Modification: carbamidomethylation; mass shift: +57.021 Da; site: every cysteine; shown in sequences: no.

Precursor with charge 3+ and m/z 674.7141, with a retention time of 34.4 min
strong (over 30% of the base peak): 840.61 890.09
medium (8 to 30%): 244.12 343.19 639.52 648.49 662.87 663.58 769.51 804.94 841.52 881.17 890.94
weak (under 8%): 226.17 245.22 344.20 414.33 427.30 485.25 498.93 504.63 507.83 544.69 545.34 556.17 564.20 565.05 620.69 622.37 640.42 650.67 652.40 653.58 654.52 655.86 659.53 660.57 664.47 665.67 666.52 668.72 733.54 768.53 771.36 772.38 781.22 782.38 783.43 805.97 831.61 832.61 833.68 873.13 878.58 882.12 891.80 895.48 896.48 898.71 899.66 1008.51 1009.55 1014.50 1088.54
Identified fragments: {"y2 +PK": 244.12, "y3 +V": 343.19, "y4 +A": 414.33, "y5 +A": 485.25, "y8 +TNA": 771.36, "y10 +DQ": 1014.50, "y10 2+": 507.83, "b7": 782.38, "b8 +L": 895.48, "b9 +L": 1008.51, "b14 2+": 769.51, "b15 2+ +A": 804.94, "b16 2+ +A": 840.61, "b17 2+ +V": 890.09, "b17-H2O 2+": 881.17, "y8 isotope": 772.38, "b7 isotope": 783.43, "b8 isotope": 896.48, "b9 isotope": 1009.55}
Peptide call: LLNQAQ(deam)LLLDQTNAAAVPK (low, 60%); else LLNQ(deam)AQLLLDQTNAAAVPK (very low, 25%); else LLN(deam)QAQLLLDQTNAAAVPK (very low, 5%)
The doubt is over which residue is modified.

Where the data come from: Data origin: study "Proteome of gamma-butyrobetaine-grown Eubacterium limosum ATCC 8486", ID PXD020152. Origin (species): Eubacterium limosum. Cleavage enzyme: trypsin. The experiment used Orbitrap Fusion as its mass spectrometer. Fragment masses are of low resolution, good to about 0.5 m/z.